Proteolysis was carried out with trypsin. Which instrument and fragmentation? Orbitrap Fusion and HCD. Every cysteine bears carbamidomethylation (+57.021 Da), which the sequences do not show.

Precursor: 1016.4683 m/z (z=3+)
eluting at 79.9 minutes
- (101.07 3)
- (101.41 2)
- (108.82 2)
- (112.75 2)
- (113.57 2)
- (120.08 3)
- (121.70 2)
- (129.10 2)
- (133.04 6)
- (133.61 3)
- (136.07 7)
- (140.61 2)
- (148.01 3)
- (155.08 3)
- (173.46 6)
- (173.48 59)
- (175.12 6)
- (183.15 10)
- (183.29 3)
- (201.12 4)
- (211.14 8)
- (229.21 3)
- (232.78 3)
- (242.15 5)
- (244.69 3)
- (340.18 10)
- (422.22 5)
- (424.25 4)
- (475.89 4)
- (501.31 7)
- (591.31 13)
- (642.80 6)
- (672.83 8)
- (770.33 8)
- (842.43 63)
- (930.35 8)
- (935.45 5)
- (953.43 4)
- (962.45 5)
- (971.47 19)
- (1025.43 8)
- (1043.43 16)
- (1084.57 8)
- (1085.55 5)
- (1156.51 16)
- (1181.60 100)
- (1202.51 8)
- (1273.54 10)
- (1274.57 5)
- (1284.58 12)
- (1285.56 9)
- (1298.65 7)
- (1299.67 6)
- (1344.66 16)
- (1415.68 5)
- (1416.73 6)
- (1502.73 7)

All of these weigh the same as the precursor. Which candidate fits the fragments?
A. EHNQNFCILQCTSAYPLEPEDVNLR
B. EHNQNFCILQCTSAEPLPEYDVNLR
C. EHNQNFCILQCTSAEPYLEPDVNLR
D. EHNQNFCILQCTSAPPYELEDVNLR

A

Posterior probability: 99%
Assignments: y1 (175.12), y4 (501.31), y7 (842.43), y8 (971.47), y9 (1084.57), y10 (1181.60), y10^2 (591.31), y11 (1344.66), y11^2 (672.83), y12 (1415.68), y13 (1502.73), b6 (770.33), b7 (930.35), b8 (1043.43), b9 (1156.51), b10 (1284.58), b10^2 (642.80), b8-H2O (1025.43), int PL-CO (183.15), int PL (211.14), int LQ (242.15), int PLE (340.18), Q immonium (101.07), F immonium (120.08), C(cam) immonium (133.04), Y immonium (136.07)